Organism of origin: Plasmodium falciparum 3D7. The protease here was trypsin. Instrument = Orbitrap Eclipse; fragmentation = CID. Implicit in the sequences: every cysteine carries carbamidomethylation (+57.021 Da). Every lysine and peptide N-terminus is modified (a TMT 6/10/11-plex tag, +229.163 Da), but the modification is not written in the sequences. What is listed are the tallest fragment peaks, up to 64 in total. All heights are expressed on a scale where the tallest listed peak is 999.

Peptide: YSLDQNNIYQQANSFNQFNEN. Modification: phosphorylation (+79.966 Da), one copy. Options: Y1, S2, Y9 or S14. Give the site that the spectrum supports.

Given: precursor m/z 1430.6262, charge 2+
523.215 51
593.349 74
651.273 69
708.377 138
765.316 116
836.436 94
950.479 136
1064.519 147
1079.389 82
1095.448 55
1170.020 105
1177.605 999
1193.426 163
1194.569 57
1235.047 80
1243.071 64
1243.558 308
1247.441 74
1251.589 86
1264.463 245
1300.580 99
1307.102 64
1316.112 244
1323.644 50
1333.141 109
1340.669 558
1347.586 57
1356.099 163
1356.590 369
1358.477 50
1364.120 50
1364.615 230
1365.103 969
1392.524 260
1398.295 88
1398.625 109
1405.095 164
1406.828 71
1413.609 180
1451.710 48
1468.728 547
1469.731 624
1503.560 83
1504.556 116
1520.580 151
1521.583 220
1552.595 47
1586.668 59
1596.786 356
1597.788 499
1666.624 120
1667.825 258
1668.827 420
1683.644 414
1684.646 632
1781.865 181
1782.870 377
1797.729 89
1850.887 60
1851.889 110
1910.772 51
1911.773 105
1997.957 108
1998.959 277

S14 bears the modification, and the peptide is YSLDQNNIYQQANS[Phospho]FNQFNEN. Ion evidence (b9 at 1340.669, b10 at 1468.728 and b11 at 1596.786) fits S14, not Y9. Modification at S14 explains b8 at 1177.605, b9 at 1340.669 and b10 at 1468.728; modification at S2 does not. What is seen for b8 at 1177.605, b9 at 1340.669 and b10 at 1468.728 fits S14 and does not fit Y1.

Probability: 99%
What each peak is:
mz,ion
523.215,y4
651.273,y5
765.316,y6
1079.389,y8
1193.426,y9
1264.463,y10
1392.524,y11
1520.580,y12
1683.644,y13
1910.772,y15
593.349,b3
708.377,b4
836.436,b5
950.479,b6
1064.519,b7
1177.605,b8
1340.669,b9
1468.728,b10
1596.786,b11
1667.825,b12
1781.865,b13
1095.448,y9-H3PO4
1247.441,y10-NH3
1503.560,y12-NH3
1666.624,y13-NH3
1323.644,b9-NH3
1451.710,b10-NH3
1850.887,b14-H3PO4
1997.957,b15-H3PO4
1469.731,b10 M+1
1504.556,y12-NH3 M+1
1521.583,y12 M+1
1597.788,b11 M+1
1668.827,b12 M+1
1684.646,y13 M+1
1782.870,b13 M+1
1851.889,b14-H3PO4 M+1
1911.773,y15 M+1